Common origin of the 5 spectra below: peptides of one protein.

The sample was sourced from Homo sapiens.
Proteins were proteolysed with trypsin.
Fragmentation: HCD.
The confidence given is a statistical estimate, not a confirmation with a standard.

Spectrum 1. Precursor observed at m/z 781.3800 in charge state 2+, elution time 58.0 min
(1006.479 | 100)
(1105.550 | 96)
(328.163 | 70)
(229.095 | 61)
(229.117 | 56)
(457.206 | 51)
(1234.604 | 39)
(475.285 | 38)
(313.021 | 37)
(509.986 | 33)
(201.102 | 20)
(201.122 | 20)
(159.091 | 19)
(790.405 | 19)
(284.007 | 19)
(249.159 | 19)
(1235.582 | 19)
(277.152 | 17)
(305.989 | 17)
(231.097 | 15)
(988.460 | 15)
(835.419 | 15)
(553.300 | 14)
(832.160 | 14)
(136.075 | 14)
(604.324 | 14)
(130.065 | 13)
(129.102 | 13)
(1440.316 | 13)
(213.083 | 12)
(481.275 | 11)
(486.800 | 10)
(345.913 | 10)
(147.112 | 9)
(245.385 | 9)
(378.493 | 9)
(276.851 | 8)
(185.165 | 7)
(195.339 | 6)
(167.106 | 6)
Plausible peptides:
1) [Acetyl]-WVEVDTWESLQK (almost certain, 99%)
Identified fragments: y1-H2O at 129.10, y1 at 147.11, immonium W at 159.09, a1 at 201.10, internal SL at 201.12, b1 at 229.10, internal VE at 229.12, b2 at 328.16, b3 at 457.21, y4 at 475.29, y5 at 604.32, y6 at 790.41, y8-H2O at 988.46, y8 at 1006.48, y9 at 1105.55

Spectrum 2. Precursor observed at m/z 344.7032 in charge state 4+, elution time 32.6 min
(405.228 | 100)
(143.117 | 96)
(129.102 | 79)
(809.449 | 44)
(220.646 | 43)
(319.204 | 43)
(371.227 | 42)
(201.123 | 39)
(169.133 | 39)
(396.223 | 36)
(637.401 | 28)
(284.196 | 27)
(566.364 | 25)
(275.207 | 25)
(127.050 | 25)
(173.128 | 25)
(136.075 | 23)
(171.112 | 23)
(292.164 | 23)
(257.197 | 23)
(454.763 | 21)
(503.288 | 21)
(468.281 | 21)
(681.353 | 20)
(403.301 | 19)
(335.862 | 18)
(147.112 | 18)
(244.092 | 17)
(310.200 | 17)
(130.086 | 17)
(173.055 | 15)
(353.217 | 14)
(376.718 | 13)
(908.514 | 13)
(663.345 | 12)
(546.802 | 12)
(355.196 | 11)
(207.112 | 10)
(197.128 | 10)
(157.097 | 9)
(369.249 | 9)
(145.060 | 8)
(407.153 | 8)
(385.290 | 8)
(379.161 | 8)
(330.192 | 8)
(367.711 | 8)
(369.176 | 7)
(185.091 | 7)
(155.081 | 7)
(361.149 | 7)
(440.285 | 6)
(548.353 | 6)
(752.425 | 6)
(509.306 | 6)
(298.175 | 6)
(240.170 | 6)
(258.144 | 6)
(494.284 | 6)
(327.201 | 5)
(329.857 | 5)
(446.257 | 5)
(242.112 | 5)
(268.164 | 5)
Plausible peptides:
1) GIISPVGDAYKKK (almost certain, 99%)
Identified fragments: y1-H2O at 129.10, y1-NH3 at 130.09, immonium Y at 136.08, a2 at 143.12, internal GD-CO at 145.06, y1 at 147.11, internal VG at 157.10, internal PV-CO at 169.13, b2 at 171.11, internal GD at 173.06, internal IS-CO at 173.13, internal SP at 185.09, internal PV at 197.13, internal IS at 201.12, internal GDA at 244.09, y2-H2O at 257.20, y2 at 275.21, b3 at 284.20, internal YK at 292.16, internal ISP at 298.18, y5(2+) at 319.20, y9(3+) at 335.86, b4-H2O at 353.22, y6-H2O(2+) at 367.71, internal PVGD at 369.18, b4 at 371.23, y6(2+) at 376.72, y3-H2O at 385.29, y7-H2O(2+) at 396.22, y3 at 403.30, y7(2+) at 405.23, internal GDAY at 407.15, a5 at 440.29, y8(2+) at 454.76, b5 at 468.28, y9-H2O(2+) at 494.28, y9(2+) at 503.29, y10(2+) at 546.80, y4-H2O at 548.35, y4 at 566.36, y5 at 637.40, y6 at 752.43, y7 at 809.45, y8 at 908.51

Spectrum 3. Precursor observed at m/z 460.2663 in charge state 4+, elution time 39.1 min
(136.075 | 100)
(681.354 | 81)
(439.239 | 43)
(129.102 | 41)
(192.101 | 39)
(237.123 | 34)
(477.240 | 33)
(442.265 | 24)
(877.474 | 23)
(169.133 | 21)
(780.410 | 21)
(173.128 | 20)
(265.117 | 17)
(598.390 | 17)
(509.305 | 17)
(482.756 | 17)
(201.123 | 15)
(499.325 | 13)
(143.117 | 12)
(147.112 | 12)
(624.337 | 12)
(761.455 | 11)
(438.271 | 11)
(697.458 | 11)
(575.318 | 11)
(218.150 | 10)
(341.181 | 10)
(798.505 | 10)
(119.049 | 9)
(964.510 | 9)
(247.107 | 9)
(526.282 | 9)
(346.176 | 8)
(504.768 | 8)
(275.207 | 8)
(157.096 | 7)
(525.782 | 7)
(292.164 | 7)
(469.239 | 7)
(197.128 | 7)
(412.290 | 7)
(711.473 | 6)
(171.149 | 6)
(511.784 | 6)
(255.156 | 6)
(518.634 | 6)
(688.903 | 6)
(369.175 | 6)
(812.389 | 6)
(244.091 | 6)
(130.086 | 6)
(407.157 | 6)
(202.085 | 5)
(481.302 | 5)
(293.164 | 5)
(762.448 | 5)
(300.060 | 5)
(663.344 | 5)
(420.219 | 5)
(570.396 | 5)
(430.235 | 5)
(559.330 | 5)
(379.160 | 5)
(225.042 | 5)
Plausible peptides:
1) YTVVKGIISPVGDAYKK (almost certain, 99%)
Identified fragments: y1-H2O at 129.10, y1-NH3 at 130.09, immonium Y at 136.08, y1 at 147.11, internal VG at 157.10, internal PV-CO at 169.13, internal TV-CO at 173.13, internal PV at 197.13, internal TV at 201.12, a2 at 237.12, internal GDA at 244.09, b2-H2O at 247.11, y4(2+) at 255.16, b2 at 265.12, y2 at 275.21, internal YK at 292.16, y8(3+) at 293.16, y6(2+) at 341.18, b3-H2O at 346.18, internal PVGD at 369.18, internal GDAY at 407.16, internal KGII at 412.29, y8-H2O(2+) at 430.24, y3 at 438.27, y8(2+) at 439.24, y9(2+) at 482.76, y4 at 509.31, y5 at 624.34, y6-H2O at 663.34, y6 at 681.35, b7 at 761.46, y7 at 780.41, y8 at 877.47, y9 at 964.51

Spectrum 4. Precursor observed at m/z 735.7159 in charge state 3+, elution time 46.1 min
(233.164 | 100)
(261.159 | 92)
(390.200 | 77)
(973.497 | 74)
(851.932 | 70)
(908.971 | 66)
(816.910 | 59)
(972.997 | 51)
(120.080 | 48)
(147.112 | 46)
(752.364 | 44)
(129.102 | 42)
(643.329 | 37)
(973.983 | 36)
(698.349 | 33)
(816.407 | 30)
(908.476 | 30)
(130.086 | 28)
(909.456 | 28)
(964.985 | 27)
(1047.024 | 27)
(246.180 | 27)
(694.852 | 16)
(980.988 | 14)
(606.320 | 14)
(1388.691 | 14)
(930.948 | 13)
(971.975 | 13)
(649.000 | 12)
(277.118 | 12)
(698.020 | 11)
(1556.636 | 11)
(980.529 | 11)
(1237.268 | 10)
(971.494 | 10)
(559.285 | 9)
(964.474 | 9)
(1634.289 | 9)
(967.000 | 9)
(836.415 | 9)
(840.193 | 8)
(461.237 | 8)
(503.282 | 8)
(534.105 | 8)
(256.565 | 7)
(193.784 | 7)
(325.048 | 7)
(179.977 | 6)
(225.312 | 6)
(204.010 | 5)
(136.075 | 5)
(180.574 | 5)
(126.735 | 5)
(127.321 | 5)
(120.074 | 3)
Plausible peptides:
1) LFELAKDYMNGTGRYTVVK (almost certain, 99%)
Identified fragments: immonium F at 120.08, y1-H2O at 129.10, y1-NH3 at 130.09, immonium Y at 136.08, y1 at 147.11, a2 at 233.16, y2 at 246.18, b2 at 261.16, internal FE at 277.12, b3 at 390.20, internal FELA at 461.24, b4 at 503.28, y17(3+) at 649.00, y12(2+) at 694.85, y18(3+) at 698.02, y13(2+) at 752.36, y14(2+) at 816.41, y14(2+) 13C at 816.91, y15(2+) at 851.93, y16(2+) at 908.48, b16(2+) at 930.95, y17-NH3(2+) at 964.47, b17-NH3(2+) at 971.98, y17(2+) at 973.00, y17(2+) 13C at 973.50, y12 at 1388.69

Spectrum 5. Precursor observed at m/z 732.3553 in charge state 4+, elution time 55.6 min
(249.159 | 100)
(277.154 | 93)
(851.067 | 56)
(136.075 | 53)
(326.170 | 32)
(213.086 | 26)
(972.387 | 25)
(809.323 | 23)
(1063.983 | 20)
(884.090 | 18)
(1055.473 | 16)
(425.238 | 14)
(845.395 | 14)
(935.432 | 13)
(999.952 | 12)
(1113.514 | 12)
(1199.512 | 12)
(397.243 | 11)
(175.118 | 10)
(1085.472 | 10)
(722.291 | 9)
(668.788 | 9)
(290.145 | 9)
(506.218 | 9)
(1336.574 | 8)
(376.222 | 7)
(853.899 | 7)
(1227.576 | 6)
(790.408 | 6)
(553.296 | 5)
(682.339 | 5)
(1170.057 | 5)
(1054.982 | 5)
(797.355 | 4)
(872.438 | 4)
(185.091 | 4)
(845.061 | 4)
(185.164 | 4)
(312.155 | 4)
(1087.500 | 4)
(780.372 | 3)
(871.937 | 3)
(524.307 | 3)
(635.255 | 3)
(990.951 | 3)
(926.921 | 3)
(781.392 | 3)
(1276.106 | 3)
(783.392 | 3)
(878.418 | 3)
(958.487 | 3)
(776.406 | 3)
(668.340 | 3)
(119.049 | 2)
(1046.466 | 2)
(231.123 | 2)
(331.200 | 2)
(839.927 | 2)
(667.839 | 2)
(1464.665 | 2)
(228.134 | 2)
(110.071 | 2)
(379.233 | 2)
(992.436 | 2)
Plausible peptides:
1) YLVPDLVQEYIEKHNLYSSESEDR (almost certain, 99%)
Identified fragments: immonium H at 110.07, immonium Y at 136.08, y1 at 175.12, internal PD-CO at 185.09, internal PD at 213.09, internal VQ at 228.13, a2 at 249.16, b2 at 277.15, y2 at 290.15, internal VPD at 312.16, internal PDL at 326.17, b3 at 376.22, internal LVPD at 425.24, y4 at 506.22, internal PDLVQ at 553.30, y5 at 635.26, y11(2+) at 668.79, internal PDLVQE at 682.34, y6 at 722.29, y19(3+) at 780.37, y13(2+) at 797.36, y7 at 809.32, y21(3+) at 851.07, y14(2+) at 853.90, y22(3+) at 884.09, y15-NH3(2+) at 926.92, y15(2+) at 935.43, y8 at 972.39, y16-H2O(2+) at 990.95, y16(2+) at 999.95, y17-H2O(2+) at 1054.98, y17-NH3(2+) at 1055.47, y17(2+) at 1063.98, y9 at 1085.47, y18(2+) at 1113.51, y19(2+) at 1170.06, y10 at 1199.51, y20(2+) at 1227.58, y21(2+) at 1276.11, y11 at 1336.57, y12 at 1464.67

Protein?
Nicotinamide/nicotinic acid mononucleotide adenylyltransferase 1 (NMNAT1, Q9HAN9).

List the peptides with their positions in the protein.
LFELAKDYMNGTGRYTVVK (27-45), YTVVKGIISPVGDAYKK (41-57), GIISPVGDAYKKK (46-58), WVEVDTWESLQK (79-90), YLVPDLVQEYIEKHNLYSSESEDR (238-261).

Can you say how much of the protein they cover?
24% of the sequence (68 out of 279 residues).